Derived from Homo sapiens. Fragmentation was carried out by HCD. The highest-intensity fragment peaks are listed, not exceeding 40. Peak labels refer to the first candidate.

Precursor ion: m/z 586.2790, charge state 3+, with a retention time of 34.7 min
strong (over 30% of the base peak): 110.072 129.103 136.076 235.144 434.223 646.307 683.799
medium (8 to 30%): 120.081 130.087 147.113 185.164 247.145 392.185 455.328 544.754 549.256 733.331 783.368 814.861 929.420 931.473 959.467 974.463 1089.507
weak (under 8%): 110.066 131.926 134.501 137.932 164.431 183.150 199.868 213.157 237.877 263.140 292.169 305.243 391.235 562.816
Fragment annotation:
mz,ion
147.11,y1 +K
434.22,y4 +TGE
549.26,y5 +D
646.31,y6 +P
783.37,y7 +H
392.19,y7 2+
544.75,y10 2+ +SAF
683.80,y12 2+ +YD
733.33,y13 2+ +V
814.86,y14 2+ +Y
292.17,b2 +KY
391.24,b3 +V
974.46,b8
129.10,y1-H2O
130.09,y1-NH3
235.14,internal-YV-CO
263.14,internal-YV
110.07,imm H
120.08,imm F
136.08,imm Y
Best candidate: KYVYDSAFHPDTGEK
P(correct): 99%
Also possible: none found
From protein: Sideroflexin-3 (SFXN3, Q9BWM7)
Location: 71-85
Protein's organism: Homo sapiens
Precursor neutral mass: 1755.815 Da